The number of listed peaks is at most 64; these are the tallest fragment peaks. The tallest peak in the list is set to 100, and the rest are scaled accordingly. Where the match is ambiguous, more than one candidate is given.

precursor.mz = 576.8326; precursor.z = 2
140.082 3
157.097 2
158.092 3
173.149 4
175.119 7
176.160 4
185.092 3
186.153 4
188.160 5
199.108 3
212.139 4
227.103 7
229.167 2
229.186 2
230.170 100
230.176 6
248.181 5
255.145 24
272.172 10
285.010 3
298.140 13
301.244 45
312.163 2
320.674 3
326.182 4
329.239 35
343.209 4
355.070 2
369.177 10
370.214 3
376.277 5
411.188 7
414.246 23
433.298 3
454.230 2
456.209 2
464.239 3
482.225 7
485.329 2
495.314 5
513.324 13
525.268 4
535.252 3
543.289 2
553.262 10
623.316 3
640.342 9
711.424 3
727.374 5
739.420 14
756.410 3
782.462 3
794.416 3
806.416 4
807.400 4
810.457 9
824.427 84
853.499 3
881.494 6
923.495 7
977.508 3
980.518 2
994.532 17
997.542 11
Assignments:
- 175.119: y1
- 272.172: y2
- 343.209: y3
- 414.246: y4
- 543.289: y5
- 640.342: y6
- 320.674: y6(2+)
- 727.374: y7
- 824.427: y8
- 329.239: b1
- 513.324: b3
- 739.420: b5
- 810.457: b6
- 881.494: b7
- 158.092: y1-NH3
- 255.145: y2-NH3
- 326.182: y3-NH3
- 623.316: y6-NH3
- 312.163: y6-NH3(2+)
- 806.416: y8-H2O
- 807.400: y8-NH3
- 495.314: b3-H2O
- 301.244: a1
- 485.329: a3
- 711.424: a5
- 782.462: a6
- 853.499: a7
- 157.097: int PS-CO
- 185.092: int PS
- 199.108: int PE-CO
- 227.103: int PE
- 298.140: int PEA
- 369.177: int PEAA
- 411.188: int PSPE
- 482.225: int PSPEA
- 553.262: int PSPEAA
- 230.170: whole tag
Match: [+229.1629]-VPSPEAAPR 99%
Modifications: a TMT 6/10/11-plex tag on the N-terminus; Formula: C48[13C]4H86N13[15N]O15; Theoretical neutral mass: 1151.6502 Da; Precursor mass error: +0.4 ppm; Explained intensity: 81%; Cleavages seen: 8 of 8; Measured neutral mass: 1151.651 Da

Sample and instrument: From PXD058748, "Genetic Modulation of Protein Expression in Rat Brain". The sample was prepared from Rattus norvegicus. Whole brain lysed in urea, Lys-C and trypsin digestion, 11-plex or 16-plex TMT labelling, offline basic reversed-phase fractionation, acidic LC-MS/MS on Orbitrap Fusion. Conditions of this sample: material: whole brain. The protease used was trypsin. The measurements used Orbitrap Fusion as the mass spectrometer and HCD for fragmentation.